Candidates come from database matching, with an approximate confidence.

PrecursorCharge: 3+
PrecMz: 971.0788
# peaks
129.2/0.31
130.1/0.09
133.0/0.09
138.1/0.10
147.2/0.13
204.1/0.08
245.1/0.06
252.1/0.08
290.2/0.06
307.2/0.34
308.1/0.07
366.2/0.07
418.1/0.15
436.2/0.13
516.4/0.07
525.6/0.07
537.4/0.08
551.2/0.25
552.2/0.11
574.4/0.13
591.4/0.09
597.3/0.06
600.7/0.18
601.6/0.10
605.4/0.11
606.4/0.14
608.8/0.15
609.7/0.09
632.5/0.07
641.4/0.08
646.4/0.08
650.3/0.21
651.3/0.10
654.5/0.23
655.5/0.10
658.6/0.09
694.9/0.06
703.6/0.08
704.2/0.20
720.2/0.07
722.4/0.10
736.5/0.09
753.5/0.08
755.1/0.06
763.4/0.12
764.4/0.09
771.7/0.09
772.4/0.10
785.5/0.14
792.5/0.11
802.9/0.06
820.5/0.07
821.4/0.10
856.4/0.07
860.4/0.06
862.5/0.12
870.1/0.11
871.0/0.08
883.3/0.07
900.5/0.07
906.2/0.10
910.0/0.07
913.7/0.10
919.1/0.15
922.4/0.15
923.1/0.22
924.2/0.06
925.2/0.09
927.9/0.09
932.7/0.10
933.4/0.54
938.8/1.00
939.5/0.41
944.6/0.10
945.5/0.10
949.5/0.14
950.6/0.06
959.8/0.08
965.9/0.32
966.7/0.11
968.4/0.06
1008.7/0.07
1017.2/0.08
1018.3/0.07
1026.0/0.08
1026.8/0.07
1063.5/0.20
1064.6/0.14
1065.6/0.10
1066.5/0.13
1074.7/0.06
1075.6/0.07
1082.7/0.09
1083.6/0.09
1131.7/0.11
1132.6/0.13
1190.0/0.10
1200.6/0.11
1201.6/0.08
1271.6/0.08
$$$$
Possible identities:
* NHRES[+79.9663]NSNQC[+57.0215]VYAAHNSVIVDEC[+57.0215]K - fairly confident, 85%
* NHRESNS[+79.9663]NQC[+57.0215]VYAAHNSVIVDEC[+57.0215]K - doubtful, 15%
The doubt is over which residue is modified.
Modified residues: phosphorylation on S5, carbamidomethylation on C10 and carbamidomethylation on C23; Molecular formula: C114H180N39O45PS2; Protein: Excitatory amino acid transporter 2 (SLC1A2, P43004); Position in protein: 528-551; Protein's organism: Homo sapiens; Stretches of unproven order: N1-H2, R3-E4, N6-Q9, C10-V11
Marked peaks (top candidate):
mz,ion
129.2,y1-H2O
147.2,y1
252.1,b2
290.2,y2-NH3
307.2,y2
436.2,y3
537.4,b4
551.2,y4
552.2,y4 M+1
574.4,b9^2+
605.4,b10-H3PO4^2+
606.4,b5-H3PO4
650.3,y5
651.3,y5 M+1
704.2,b5
736.5,b12-H3PO4^2+
753.5,y13^2+
763.4,y6
785.5,b12^2+
856.4,b14^2+
862.5,y7
925.2,b15^2+
933.4,y23^3+ or b16-H3PO4^2+
938.8,precursor-H3PO4^3+
949.5,y8
950.6,y8 M+1
1026.0,b18-H3PO4^2+
1063.5,y9
1064.6,y9 M+1
1082.7,b19-H3PO4^2+
1131.7,b19^2+
1200.6,y10
1201.6,y10 M+1
1271.6,y11

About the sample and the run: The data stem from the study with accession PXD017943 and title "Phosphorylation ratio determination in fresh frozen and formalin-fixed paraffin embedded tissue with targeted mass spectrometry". The origin of the sample is Homo sapiens. Conditions of this sample: material: fresh frozen brain tissue; clinical group: normal brain. Which instrument? Orbitrap Fusion Lumos. Fragment tolerance: 0.5 m/z.